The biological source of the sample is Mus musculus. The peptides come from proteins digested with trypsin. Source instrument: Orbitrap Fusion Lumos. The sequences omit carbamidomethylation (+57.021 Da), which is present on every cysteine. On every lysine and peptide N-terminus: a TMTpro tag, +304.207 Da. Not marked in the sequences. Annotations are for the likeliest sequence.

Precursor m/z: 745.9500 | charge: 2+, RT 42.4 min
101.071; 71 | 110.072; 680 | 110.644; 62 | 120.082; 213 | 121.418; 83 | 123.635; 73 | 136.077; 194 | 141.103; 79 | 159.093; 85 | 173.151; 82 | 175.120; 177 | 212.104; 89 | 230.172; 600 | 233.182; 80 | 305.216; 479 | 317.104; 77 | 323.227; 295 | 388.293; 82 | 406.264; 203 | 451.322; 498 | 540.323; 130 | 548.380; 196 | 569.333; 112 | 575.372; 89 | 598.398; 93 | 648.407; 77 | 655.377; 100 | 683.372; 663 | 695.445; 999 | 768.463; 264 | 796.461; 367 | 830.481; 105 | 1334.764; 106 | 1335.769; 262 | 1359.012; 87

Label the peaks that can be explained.
y1 at 451.322, y3 at 695.445, b1 at 406.264, b2 at 569.333, b3 at 683.372, b4 at 796.461, a3 at 655.377, a4 at 768.463, immonium F at 120.082, immonium Y at 136.077, intact tag at 305.216

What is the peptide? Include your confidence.
TYNLPFK (confident)